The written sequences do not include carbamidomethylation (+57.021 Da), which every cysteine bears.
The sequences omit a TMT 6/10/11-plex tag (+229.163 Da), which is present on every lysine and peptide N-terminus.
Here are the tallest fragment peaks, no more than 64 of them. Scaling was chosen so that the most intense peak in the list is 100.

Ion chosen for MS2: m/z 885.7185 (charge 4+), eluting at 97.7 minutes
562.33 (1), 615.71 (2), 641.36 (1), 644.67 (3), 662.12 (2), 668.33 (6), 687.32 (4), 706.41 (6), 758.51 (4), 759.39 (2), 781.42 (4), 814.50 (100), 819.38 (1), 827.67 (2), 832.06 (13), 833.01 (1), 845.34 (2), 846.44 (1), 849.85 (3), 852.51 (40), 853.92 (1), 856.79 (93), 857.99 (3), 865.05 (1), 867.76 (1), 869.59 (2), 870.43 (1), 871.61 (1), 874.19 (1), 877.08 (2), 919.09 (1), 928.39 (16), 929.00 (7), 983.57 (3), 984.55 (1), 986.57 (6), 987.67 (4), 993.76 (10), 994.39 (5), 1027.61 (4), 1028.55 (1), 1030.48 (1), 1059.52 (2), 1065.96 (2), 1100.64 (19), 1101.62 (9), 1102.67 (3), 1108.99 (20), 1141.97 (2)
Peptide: KKPSEGEEEAASAGGPQVNPMPVTDEVV
Chance of being right: 0.99
Chemical formula: C144[13C]12H254N35[15N]3O52S; Theoretical neutral mass: 3538.8434 Da; Explained intensity: 55%; Bonds covered: 5 of 27; Observed mass: 3538.845 Da; Order not fixed by the main ion series: K1-V18, P20-M21, P22-V23, T24-E26
Assignments: y7 at 758.51; y7+i at 759.39; b18(3+) at 814.50; b19(3+) at 852.51; b21(3+) at 928.39; y9 at 986.57; y9+i at 987.67; b23(3+) at 993.76; y10 at 1100.64; y10+i at 1101.62; b26(3+) at 1108.99

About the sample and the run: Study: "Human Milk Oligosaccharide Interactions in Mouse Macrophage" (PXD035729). The sample derives from Mus musculus. Digestion was done with trypsin. Fragmentation mode: CID. Fragment tolerance: 0.5 m/z.